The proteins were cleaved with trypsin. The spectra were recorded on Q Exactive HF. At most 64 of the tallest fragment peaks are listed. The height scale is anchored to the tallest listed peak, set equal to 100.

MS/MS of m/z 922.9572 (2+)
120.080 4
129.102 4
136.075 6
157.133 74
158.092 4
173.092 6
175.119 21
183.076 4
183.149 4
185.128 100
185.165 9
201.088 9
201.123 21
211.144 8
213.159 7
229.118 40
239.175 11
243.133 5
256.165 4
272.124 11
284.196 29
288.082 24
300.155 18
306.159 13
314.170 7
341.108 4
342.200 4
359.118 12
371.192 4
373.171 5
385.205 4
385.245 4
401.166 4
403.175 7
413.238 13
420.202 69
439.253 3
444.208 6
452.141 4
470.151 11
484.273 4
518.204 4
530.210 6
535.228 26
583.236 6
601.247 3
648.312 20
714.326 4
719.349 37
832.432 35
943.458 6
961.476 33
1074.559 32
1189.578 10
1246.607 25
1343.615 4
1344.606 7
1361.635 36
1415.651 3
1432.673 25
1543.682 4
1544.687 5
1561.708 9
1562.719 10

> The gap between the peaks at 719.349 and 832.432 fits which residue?
The difference is 113.083, which corresponds to leucine or isoleucine (L/I), residue mass 113.084.

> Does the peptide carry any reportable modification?
Yes. Reportable: deamidation on N6.

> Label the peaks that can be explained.
175.119,y1
306.159,y2
420.202,y3
535.228,y4
648.312,y5
719.349,y6
832.432,y7
961.476,y8
1074.559,y9
1189.578,y10
1246.607,y11
1361.635,y12
1432.673,y13
1561.708,y14
185.128,b2
284.196,b3
413.238,b4
484.273,b5
158.092,y1-NH3
403.175,y3-NH3
518.204,y4-NH3
943.458,y8-H2O
1343.615,y12-H2O
1344.606,y12-NH3
1415.651,y13-NH3
1544.687,y14-NH3
157.133,a2
385.245,a4
173.092,int EA-CO
183.076,int EA-H2O
185.165,int LV-CO
201.088,int EA
201.123,int VE-CO
213.159,int LV
229.118,int VE
243.133,int IE
288.082,int N[+0.9840]GD
300.155,int VEA
314.170,int ELA
342.200,int LVE
359.118,int AN[+0.9840]GD
401.166,int N[+0.9840]GDI
1562.719,y14 13C

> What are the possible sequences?
ALVEAN[+0.9840]GDIELAIDNMR - 99%

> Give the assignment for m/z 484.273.
The ion observed at m/z 484.273 is b5. It represents the first 5 residues (ALVEA), charge 1+.